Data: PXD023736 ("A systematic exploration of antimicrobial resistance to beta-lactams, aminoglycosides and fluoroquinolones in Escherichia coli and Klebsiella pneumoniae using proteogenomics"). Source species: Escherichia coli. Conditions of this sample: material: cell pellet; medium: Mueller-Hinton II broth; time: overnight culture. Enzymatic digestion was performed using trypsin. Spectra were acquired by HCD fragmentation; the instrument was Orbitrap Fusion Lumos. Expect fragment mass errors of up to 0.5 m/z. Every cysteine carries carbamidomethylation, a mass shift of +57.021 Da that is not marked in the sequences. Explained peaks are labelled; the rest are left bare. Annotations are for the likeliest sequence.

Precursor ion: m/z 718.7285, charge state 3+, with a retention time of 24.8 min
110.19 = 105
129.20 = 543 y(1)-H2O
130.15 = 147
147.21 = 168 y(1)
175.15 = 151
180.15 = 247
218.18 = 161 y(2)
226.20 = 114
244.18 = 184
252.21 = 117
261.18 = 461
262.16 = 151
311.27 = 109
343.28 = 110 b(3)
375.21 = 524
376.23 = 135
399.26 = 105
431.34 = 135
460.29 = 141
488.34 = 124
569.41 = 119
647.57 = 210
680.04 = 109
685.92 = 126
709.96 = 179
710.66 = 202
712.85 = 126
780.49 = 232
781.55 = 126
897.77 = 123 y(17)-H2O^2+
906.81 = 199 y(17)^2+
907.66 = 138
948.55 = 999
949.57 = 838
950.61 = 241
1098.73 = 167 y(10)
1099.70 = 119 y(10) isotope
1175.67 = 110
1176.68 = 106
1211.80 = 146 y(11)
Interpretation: VDKGGCINVLTTQRPSPLAK
Estimated probability: 90%
Chemical formula: C92H160N28O29S; Calculated monoisotopic mass: 2153.1627 Da; Backbone bonds with an ion: 5 of 19; From protein: Dimethyl sulfoxide reductase DmsA (dmsA, P18775); Organism: Escherichia coli